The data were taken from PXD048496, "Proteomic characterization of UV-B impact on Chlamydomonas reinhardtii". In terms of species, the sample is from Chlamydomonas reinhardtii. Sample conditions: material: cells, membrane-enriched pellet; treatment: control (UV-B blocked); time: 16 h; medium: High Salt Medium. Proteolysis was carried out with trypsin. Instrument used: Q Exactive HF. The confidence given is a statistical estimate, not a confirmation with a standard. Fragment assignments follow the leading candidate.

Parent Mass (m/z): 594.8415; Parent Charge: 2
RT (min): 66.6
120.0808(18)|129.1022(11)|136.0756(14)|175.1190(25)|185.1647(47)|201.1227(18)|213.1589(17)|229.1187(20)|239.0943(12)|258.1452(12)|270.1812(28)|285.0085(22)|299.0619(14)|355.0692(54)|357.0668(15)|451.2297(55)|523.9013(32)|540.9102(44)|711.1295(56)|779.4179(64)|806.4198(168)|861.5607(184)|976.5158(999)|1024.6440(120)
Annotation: 120.0808 = immonium F, 175.1190 = y(1), 185.1647 = a(2), 213.1589 = b(2), 270.1812 = b(3), 451.2297 = y(3), 806.4198 = y(6), 976.5158 = y(8)
Assignment: LVGLNQLFER
How sure: 99%
Alternatives: none
Formula: C54H89N15O15; Monoisotopic mass: 1187.6663 Da; Mass error: +1.8 ppm; Bonds covered: 5 of 9; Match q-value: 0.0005; Source protein: Uncharacterized protein (CHLRE_11g474950v5, A0A2K3D896); Residues: 138-147; Neutral mass: 1187.668 Da; Order not fixed by the main ion series: L1-V2, N5-L7, F8-E9